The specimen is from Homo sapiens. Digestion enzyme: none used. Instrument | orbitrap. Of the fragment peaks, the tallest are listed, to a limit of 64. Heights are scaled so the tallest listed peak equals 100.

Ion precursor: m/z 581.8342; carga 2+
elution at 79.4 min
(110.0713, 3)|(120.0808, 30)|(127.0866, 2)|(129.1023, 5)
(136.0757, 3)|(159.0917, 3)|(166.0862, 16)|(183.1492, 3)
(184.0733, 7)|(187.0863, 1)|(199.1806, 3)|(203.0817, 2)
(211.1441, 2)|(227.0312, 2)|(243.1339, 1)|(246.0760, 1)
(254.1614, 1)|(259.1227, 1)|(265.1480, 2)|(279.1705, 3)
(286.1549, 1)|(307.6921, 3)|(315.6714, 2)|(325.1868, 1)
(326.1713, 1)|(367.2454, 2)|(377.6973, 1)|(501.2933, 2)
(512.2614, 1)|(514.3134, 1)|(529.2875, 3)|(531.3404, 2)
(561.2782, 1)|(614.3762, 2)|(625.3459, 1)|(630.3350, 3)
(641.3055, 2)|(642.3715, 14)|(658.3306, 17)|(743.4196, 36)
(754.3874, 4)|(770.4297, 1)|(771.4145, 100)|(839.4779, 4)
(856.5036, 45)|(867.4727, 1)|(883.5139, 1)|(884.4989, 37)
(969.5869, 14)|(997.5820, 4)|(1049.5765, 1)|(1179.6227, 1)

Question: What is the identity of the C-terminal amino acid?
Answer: F, phenylalanine.

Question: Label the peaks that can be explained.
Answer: y1 +F at 166.0862; y2 +I at 279.1705; y8 at 1049.5765; b2 +LP at 211.1441; b3 +R at 367.2454; b4 +F at 514.3134; b5 +Q at 642.3715; b6 +E at 771.4145; b7 +L at 884.4989; b8 +I at 997.5820; b5-NH3 at 625.3459; b6-NH3 at 754.3874; b6-NH3 2+ at 377.6973; b7-NH3 at 867.4727; a2 at 183.1492; a5 at 614.3762; a6 at 743.4196; a7 at 856.5036; a8 at 969.5869; int(EL) at 243.1339; int(PR) at 254.1614; int(PRFQ) at 529.2875; int(RFQE) at 561.2782; int(PRFQE) at 658.3306; F immonium at 120.0808

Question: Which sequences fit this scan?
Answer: LPRFQELIF
Probability correct: 0.99